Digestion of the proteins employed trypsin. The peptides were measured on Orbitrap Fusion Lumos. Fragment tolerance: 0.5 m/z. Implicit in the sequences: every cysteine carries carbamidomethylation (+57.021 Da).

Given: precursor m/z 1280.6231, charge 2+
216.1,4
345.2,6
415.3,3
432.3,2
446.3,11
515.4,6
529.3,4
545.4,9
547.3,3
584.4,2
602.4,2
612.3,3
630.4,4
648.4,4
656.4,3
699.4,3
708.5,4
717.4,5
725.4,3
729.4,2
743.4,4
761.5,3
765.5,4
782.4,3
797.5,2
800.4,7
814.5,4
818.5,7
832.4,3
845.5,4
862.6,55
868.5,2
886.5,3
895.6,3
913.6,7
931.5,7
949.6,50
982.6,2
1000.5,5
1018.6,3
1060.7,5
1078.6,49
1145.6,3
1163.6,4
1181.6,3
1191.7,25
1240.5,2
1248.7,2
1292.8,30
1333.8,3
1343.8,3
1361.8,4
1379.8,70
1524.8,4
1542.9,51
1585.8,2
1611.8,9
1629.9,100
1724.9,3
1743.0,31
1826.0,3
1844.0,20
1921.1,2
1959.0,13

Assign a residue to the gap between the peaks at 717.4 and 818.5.
The gap amounts to 101.1; the matching residue is threonine (T) at residue mass 101.0.

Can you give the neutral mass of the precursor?
2559.232 Da; that is (m/z − 1.00728) times 2.

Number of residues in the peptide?
Number of residues: 24.

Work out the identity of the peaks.
446.3 y4, 515.4 b5, 545.4 y5, 584.4 b6-H2O, 602.4 b6, 699.4 b7-H2O, 708.5 y6, 717.4 b7, 765.5 y7, 800.4 b8-H2O, 818.5 b8, 845.5 y8-NH3, 862.6 y8, 913.6 b9-H2O, 949.6 y9, 1000.5 b10-H2O, 1018.6 b10, 1060.7 y10-H2O, 1078.6 y10, 1163.6 b11-H2O, 1181.6 b11, 1191.7 y11, 1292.8 y12, 1361.8 y13-H2O, 1379.8 y13, 1524.8 y14-H2O, 1542.9 y14, 1611.8 b15, 1629.9 y15, 1724.9 y16-H2O, 1743.0 y16, 1826.0 y17-H2O, 1844.0 y17, 1959.0 y18

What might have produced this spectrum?
* AVSQESDTLSYSTIESPGYVGTIR: almost certain, 99%

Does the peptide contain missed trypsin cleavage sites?
Count: 0.

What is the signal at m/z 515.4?
m/z 515.4 is due to b5, that is, the first 5 residues (AVSQE), charge 1+.